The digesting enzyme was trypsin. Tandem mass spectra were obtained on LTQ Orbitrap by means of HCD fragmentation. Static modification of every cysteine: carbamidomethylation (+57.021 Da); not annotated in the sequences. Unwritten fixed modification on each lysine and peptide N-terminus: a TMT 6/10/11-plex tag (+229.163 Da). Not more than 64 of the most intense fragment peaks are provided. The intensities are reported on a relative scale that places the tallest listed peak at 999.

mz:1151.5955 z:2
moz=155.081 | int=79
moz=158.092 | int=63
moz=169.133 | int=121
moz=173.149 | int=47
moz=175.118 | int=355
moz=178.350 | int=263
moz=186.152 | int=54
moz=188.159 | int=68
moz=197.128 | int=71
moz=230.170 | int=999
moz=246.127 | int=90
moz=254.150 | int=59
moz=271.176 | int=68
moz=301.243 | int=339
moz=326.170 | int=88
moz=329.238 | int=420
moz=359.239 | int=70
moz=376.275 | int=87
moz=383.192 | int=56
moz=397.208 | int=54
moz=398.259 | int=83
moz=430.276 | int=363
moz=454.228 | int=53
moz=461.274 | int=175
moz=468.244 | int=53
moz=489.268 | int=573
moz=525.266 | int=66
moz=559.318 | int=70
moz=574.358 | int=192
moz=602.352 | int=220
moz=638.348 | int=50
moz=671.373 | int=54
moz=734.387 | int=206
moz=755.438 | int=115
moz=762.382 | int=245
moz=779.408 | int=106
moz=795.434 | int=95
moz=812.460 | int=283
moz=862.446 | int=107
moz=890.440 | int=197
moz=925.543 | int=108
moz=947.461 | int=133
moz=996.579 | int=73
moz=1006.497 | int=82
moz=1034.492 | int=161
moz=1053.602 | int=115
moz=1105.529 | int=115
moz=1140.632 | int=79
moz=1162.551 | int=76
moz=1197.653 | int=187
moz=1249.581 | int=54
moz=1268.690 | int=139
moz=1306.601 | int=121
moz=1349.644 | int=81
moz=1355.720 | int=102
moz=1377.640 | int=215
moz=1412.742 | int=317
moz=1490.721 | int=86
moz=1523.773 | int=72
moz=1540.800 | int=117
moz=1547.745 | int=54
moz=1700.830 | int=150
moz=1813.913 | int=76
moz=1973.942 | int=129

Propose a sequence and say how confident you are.
VCLCQGSAGSGAIGPVEAAIR
Confidence: 0.99

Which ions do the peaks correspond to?
230.170: whole tag | 489.268: b2 | 329.238: b1 | 430.276: y4 | 175.118: y1 | 301.243: a1 | 1412.742: y16 | 812.460: y8 | 762.382: b4 | 602.352: b3 | 1377.640: b12 | 734.387: a4 | 890.440: b5 | 574.358: a3 | 1197.653: y13 | 461.274: a2 | 1034.492: b7 | 1700.830: y18 | 1268.690: y14 | 947.461: b6 | 1973.942: y20 | 1306.601: b11 | 169.133: internal PV-CO | 1540.800: y17 | 755.438: y7 | 1105.529: b8 | 1053.602: y11 | 925.543: y9 | 862.446: a5 | 1355.720: y15 | 795.434: y8-NH3 | 326.170: internal PVE | 1490.721: b13 | 1006.497: a7 | 1349.644: a12 | 155.081: internal GP | 1140.632: y12 | 1162.551: b9 | 1813.913: y19 | 996.579: y10 | 1523.773: y17-NH3 | 197.128: internal PV | 359.239: y3 | 559.318: y5 | 271.176: y2-NH3 | 158.092: y1-NH3 | 254.150: internal GPV | 383.192: internal GPVE | 1547.745: b14 | 397.208: internal PVEA | 1249.581: b10 | 468.244: internal PVEAA